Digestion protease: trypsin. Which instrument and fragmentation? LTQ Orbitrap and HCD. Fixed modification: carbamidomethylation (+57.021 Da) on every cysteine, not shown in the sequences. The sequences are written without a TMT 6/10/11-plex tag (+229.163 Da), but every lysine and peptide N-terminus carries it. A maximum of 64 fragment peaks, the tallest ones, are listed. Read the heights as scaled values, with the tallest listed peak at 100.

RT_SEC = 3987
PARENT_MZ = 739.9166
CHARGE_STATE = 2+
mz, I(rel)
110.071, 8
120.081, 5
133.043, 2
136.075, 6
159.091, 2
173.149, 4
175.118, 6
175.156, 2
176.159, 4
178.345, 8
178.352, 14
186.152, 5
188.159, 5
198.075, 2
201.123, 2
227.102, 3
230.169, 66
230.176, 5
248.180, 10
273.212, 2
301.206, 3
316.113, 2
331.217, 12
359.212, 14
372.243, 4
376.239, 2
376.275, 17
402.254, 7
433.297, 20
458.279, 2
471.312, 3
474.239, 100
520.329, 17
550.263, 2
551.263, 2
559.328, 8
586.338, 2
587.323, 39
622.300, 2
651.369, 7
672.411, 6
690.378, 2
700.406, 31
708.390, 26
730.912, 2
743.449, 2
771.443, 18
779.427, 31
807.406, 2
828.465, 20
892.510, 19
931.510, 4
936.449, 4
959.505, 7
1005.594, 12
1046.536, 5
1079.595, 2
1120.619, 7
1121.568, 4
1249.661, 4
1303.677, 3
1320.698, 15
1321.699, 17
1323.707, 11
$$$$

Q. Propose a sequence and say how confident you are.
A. EDILAGMSGK
Estimated probability: 99%

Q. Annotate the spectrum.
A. 230.169 cleaved tag, 331.217 a(1), 359.212 b(1), 376.275 y(1), 433.297 y(2), 474.239 b(2), 520.329 y(3), 559.328 a(3), 587.323 b(3), 651.369 y(4), 672.411 a(4), 690.378 y(5)-H2O, 700.406 b(4), 708.390 y(5), 730.912 p-H2O²⁺, 743.449 a(5), 771.443 b(5), 779.427 y(6), 828.465 b(6), 892.510 y(7), 931.510 a(7), 959.505 b(7), 1005.594 y(8), 1046.536 b(8), 1120.619 y(9)

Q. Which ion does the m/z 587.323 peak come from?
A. m/z 587.323 represents b(3), namely the first 3 residues (EDI), charge 1+.

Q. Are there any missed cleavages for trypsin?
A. Zero.

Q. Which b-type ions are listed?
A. b1, b2, b3, b4, b5, b6, b7 and b8.

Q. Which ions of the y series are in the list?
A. y1, y2, y3, y4, y5, y6, y7, y8 and y9.